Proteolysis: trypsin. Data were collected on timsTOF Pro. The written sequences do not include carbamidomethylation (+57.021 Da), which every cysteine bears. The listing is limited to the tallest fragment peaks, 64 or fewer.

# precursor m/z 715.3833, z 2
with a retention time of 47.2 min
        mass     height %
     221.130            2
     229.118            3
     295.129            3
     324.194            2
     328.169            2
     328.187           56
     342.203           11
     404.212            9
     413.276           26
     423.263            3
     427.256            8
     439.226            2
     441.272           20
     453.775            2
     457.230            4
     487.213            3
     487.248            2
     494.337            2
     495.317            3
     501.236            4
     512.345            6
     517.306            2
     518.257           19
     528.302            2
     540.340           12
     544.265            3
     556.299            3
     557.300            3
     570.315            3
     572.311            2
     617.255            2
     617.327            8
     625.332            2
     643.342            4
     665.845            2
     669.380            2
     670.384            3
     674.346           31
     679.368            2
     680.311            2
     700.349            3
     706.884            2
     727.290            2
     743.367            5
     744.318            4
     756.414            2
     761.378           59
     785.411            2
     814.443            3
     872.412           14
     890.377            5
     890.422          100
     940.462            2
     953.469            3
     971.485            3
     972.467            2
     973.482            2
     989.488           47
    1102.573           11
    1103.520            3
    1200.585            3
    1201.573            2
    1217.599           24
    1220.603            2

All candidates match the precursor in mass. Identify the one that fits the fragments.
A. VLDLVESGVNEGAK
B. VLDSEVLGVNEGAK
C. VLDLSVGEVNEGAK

It is A, VLDLVESGVNEGAK.

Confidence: 99%
Fragment annotation: 404.212 is y4, 518.257 is y5, 617.327 is y6, 674.346 is y7, 761.378 is y8, 890.422 is y9, 989.488 is y10, 1102.573 is y11, 1217.599 is y12, 665.845 is y13++, 328.187 is b3, 441.272 is b4, 540.340 is b5, 669.380 is b6, 756.414 is b7, 743.367 is y8-H2O, 872.412 is y9-H2O, 971.485 is y10-H2O, 972.467 is y10-NH3, 423.263 is b4-H2O, 413.276 is a4, 512.345 is a5, 229.118 is internal LD, 342.203 is internal LDL, 457.230 is internal DLVE